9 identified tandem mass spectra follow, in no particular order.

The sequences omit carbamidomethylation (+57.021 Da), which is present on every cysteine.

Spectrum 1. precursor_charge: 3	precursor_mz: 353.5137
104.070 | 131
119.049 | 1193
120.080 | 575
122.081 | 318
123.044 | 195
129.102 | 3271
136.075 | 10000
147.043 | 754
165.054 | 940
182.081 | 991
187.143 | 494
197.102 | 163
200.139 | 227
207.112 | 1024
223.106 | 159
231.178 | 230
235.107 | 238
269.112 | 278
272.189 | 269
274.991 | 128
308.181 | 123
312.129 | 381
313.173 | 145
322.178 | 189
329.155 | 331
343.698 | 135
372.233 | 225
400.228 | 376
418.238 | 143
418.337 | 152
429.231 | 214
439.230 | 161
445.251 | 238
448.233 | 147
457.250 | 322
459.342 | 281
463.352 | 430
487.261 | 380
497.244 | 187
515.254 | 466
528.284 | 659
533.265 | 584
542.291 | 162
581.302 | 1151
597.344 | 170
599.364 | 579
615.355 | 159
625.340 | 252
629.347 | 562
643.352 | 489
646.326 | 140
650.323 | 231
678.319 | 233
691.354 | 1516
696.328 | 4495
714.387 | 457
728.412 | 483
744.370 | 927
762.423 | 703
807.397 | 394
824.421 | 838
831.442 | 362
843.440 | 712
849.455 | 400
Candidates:
1) YAKDGRVSY - 99%
PTMs: none
Calculated monoisotopic mass: 1057.5193 Da
Matched intensity: 53%
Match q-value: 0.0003
Source protein: DNA-directed RNA polymerase, mitochondrial (POLRMT, O00411)
Neutral mass: 1057.519 Da
Fragment ions:
136.08 → immonium Y
696.33 → y6
691.35 → b6
581.30 → y5
207.11 → a2
182.08 → y1
824.42 → y7
807.40 → y7-17
400.23 → internal-GRVS
329.16 → internal-DGR
457.25 → internal-KDGR
269.11 → y2
235.11 → b2
678.32 → y6-18
200.14 → internal-AK
439.23 → b8^2+
448.23 → y8^2+

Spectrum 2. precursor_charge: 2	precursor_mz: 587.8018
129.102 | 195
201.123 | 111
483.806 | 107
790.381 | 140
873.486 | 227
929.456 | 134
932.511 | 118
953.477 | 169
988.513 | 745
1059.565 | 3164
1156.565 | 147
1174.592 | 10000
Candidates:
1) DIRQERTAW - 90%
PTMs: none
Calculated monoisotopic mass: 1173.5891 Da
Matched intensity: 90%
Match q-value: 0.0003
Source protein: E3 ubiquitin-protein ligase TRIM22 (TRIM22, Q8IYM9)
Neutral mass: 1173.589 Da
Fragment ions:
1174.59 → parent
1059.57 → y8
953.48 → b8-17
790.38 → y6
929.46 → y7-17
201.12 → a2

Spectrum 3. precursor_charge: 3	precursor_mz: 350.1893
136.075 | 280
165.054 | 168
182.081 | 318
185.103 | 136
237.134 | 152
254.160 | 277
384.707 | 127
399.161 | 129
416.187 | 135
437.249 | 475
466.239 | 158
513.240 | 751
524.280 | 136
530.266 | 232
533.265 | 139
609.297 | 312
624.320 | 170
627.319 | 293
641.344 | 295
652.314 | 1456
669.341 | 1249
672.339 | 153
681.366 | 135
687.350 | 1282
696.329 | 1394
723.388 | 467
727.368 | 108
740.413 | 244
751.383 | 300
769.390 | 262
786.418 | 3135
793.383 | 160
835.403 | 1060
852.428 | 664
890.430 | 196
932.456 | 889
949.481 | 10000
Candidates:
1) VPRSGDRVY - 99%
PTMs: none
Calculated monoisotopic mass: 1047.5461 Da
Matched intensity: 66%
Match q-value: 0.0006
Source protein: Ubiquitin carboxyl-terminal hydrolase 13 (USP13, Q92995)
Neutral mass: 1047.546 Da
Fragment ions:
949.48 → y8
696.33 → y6
669.34 → internal-PRSGDR
835.40 → y7-17
932.46 → y8-17
513.24 → internal-PRSGD
852.43 → y7
437.25 → y3
182.08 → y1
609.30 → y5
751.38 → b7-17
136.08 → immonium Y
254.16 → internal-PR
466.24 → y8-18^2+
416.19 → internal-RSGD
384.71 → b7^2+

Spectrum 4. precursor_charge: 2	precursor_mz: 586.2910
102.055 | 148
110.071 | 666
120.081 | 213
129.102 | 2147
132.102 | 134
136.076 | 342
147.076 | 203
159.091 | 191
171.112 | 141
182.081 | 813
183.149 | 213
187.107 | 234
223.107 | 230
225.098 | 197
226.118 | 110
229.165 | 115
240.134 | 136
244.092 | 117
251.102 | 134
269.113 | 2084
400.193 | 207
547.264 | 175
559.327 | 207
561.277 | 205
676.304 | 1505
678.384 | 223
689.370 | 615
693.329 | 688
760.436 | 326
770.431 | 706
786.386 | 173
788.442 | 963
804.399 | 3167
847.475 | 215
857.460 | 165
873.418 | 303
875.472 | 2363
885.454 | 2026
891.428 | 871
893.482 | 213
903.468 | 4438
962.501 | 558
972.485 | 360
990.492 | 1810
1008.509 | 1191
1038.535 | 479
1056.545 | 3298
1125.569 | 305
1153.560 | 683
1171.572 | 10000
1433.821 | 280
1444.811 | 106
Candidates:
1) DQRFEKVSY - 99%
PTMs: none
Calculated monoisotopic mass: 1170.5669 Da
Matched intensity: 74%
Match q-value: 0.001
Source protein: Inositol polyphosphate-5-phosphatase A (INPP5A, Q14642)
Neutral mass: 1170.567 Da
Fragment ions:
1171.57 → parent
903.47 → b7
1056.55 → y8
804.40 → b6
875.47 → a7
269.11 → y2
885.45 → b7-18
990.49 → b8
676.30 → b5
182.08 → y1
962.50 → a8
1038.54 → y8-18
972.49 → b8-18
136.08 → immonium Y
187.11 → internal-VS
120.08 → immonium F
400.19 → b3
561.28 → internal-QRFE
547.26 → b4
786.39 → b6-18
102.06 → immonium E
251.10 → y2-18
244.09 → b2

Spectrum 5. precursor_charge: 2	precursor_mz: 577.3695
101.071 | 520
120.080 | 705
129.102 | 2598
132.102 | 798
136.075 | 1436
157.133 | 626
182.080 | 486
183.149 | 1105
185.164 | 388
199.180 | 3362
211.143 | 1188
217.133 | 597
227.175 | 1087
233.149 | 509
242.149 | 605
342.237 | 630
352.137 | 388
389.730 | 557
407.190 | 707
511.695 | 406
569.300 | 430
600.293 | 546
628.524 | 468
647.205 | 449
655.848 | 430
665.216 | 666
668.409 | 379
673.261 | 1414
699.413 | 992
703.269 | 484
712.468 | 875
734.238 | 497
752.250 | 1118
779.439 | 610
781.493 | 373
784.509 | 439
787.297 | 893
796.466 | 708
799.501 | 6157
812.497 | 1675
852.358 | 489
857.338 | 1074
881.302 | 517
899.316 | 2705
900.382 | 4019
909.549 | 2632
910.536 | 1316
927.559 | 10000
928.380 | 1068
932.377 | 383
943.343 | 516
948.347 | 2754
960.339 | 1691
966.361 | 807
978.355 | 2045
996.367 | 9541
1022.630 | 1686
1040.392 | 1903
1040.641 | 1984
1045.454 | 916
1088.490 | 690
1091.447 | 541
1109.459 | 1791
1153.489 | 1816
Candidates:
1) ILQSTRLPLI - 99%
PTMs: none
Calculated monoisotopic mass: 1152.7230 Da
Matched intensity: 37%
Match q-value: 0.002
Source protein: DNA-dependent protein kinase catalytic subunit (PRKDC, P78527)
Neutral mass: 1152.724 Da
Fragment ions:
927.56 → y8
799.50 → y7
199.18 → a2
909.55 → b8
1040.64 → y9
1022.63 → b9
812.50 → b7
910.54 → y8-17
227.18 → b2
699.41 → b6
712.47 → y6
132.10 → y1
342.24 → y3
101.07 → immonium Q
781.49 → y7-18

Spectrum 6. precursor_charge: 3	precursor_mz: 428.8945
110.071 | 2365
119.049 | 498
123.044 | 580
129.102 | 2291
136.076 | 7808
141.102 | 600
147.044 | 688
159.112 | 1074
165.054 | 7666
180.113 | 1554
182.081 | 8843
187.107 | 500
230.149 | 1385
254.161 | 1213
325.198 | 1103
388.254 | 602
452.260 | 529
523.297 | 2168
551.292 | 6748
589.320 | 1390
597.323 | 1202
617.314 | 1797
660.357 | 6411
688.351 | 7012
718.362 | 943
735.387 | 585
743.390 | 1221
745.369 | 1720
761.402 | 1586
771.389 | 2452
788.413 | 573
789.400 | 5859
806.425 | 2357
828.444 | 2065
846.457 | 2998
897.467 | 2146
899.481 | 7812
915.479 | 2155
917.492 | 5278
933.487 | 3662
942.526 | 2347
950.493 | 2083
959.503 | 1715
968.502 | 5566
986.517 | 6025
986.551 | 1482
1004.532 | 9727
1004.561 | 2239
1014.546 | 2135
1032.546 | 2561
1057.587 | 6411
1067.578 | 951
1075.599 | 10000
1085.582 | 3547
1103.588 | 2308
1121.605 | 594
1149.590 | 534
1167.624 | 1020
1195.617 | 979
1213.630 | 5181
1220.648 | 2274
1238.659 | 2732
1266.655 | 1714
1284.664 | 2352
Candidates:
1) APRPEHTKSVY - 99%
PTMs: none
Calculated monoisotopic mass: 1283.6622 Da
Matched intensity: 61%
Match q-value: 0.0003
Source protein: Serine/threonine-protein kinase PAK 1 (PAK1, Q13153)
Neutral mass: 1283.662 Da
Fragment ions:
1075.60 → a10
1004.53 → b9
182.08 → y1
899.48 → b8-18
136.08 → immonium Y
688.35 → b6
551.29 → b5
660.36 → a6
986.52 → b9-18
789.40 → b7
917.49 → b8
1213.63 → y10
1085.58 → b10-18
771.39 → b7-18
110.07 → immonium H
1284.66 → parent
1103.59 → b10
523.30 → a5
617.31 → internal-PRPEH
761.40 → a7
230.15 → internal-TK
254.16 → internal-PR
597.32 → y5
325.20 → b3
159.11 → internal-SV-28
1195.62 → y10-18
718.36 → internal-PRPEHT
141.10 → a2
187.11 → internal-SV

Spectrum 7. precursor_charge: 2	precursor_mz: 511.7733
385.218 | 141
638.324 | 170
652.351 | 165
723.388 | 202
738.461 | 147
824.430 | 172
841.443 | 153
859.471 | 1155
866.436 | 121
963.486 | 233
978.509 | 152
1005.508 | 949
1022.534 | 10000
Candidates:
1) RLDRQATY - 90%
PTMs: none
Calculated monoisotopic mass: 1021.5305 Da
Matched intensity: 80%
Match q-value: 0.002
Source protein: Latent-transforming growth factor beta-binding protein 4 (LTBP4, Q8N2S1)
Neutral mass: 1021.532 Da
Fragment ions:
1022.53 → parent
723.39 → b6-17
824.43 → b7-17
638.32 → y5
652.35 → b5-17
385.22 → b3
866.44 → y7

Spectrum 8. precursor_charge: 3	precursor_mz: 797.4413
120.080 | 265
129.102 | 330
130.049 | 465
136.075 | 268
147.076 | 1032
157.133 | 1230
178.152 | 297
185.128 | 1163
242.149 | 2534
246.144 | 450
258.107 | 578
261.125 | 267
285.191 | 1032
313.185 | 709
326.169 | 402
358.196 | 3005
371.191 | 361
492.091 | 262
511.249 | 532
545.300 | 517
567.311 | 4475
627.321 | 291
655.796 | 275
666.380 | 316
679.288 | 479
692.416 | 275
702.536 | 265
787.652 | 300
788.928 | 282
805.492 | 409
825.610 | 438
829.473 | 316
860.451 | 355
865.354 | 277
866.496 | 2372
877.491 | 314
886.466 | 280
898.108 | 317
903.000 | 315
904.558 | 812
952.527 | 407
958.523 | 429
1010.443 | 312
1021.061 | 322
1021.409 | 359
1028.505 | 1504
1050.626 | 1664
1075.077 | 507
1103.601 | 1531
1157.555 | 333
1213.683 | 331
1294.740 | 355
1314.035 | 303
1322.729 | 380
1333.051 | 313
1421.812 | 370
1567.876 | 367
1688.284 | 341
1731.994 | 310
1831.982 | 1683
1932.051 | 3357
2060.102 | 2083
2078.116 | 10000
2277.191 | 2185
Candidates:
1) LAGAPLDNAPKEYPPKIQQLVQ - 90%
PTMs: none
Calculated monoisotopic mass: 2389.3005 Da
Matched intensity: 49%
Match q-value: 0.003
Source protein: Large ribosomal subunit protein bL12m (MRPL12, P52815)
Neutral mass: 2389.302 Da
Fragment ions:
2078.12 → y18
242.15 → b3
2277.19 → y21
2060.10 → y18-18
1050.63 → y9
1103.60 → y20^2+
157.13 → a2
185.13 → b2
147.08 → y1
285.19 → a4
313.19 → b4
511.25 → internal-PLDNA
1075.08 → y19^2+
130.05 → y1-17
246.14 → y2
326.17 → internal-PLD
1567.88 → y13
1213.68 → y10
136.08 → immonium Y

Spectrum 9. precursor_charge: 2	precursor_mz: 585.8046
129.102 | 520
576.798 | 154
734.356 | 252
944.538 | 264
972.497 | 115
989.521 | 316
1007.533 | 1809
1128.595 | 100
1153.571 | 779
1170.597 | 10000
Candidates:
1) [Gln->pyro-Glu]-QDRTLHVRY - 90%
PTMs: cyclisation to pyroglutamate on the N-terminus
Calculated monoisotopic mass: 1169.5942 Da
Matched intensity: 78%
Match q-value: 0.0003
Source protein: GPI alpha-1,4-mannosyltransferase I, catalytic subunit (PIGM, Q9H3S5)
Neutral mass: 1169.595 Da
Fragment ions:
1170.60 → parent
989.52 → b8
944.54 → y7
734.36 → b6
576.80 → parent-18^2+
972.50 → b8-17

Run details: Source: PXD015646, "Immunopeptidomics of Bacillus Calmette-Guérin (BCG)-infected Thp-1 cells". These peptides were analyzed without prior protease digestion. Which instrument? Orbitrap Fusion Lumos.